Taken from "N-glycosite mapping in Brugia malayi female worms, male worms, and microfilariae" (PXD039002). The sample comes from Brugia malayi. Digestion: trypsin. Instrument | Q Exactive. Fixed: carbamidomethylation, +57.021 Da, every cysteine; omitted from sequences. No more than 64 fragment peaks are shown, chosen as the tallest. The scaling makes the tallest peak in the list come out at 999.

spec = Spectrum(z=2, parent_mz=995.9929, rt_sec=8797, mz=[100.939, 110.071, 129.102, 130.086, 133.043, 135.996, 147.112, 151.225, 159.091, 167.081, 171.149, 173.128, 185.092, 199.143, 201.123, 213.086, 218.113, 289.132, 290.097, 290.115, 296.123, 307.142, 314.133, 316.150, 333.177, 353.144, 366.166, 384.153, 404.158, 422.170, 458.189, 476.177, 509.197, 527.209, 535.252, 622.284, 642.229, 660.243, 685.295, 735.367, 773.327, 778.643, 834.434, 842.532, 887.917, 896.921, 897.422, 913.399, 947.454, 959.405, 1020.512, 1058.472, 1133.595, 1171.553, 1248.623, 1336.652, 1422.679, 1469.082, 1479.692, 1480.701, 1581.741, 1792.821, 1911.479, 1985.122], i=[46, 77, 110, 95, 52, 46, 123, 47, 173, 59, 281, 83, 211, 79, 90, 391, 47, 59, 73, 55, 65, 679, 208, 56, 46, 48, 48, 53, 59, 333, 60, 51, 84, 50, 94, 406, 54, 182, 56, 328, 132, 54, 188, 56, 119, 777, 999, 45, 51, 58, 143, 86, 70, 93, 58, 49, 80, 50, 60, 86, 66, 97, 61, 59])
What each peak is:
mz,ion
147.112,y1 +K
307.142,y2 +C
422.170,y3 +D
535.252,y4 +I
622.284,y5 +S
735.367,y6 +I
834.434,y7 +V
1020.512,y8 +W
1133.595,y9 +L
1248.623,y10 +D
1422.679,y12 +SS
1792.821,y16
896.921,y16(2+)
199.143,b2 +VV
129.102,y1-18
130.086,y1-17
289.132,y2-18
290.115,y2-17
404.158,y3-18
887.917,y16-18(2+)
171.149,a2
173.128,int(IS-28)
185.092,int(PD-28)
201.123,int(IS)
213.086,int(PD)
290.097,int(SSD)
296.123,int(PDT-18)
314.133,int(PDT)
316.150,int(SDL)
458.189,int(PDTGS)
476.177,int(SIDC)
133.043,imm C(cam)
159.091,imm W
897.422,y16(2+) 13C
Putative peptide: VVPDTGSSDLWVISIDCK
Conf.: high
Mods: only the fixed ones | Elemental formula: C87H139N21O30S | Calculated mass: 1989.9717 Da | Backbone bonds with an ion: 12 of 17 | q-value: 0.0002 | Measured neutral mass: 1989.971 Da | Order taken from the database: P3-G6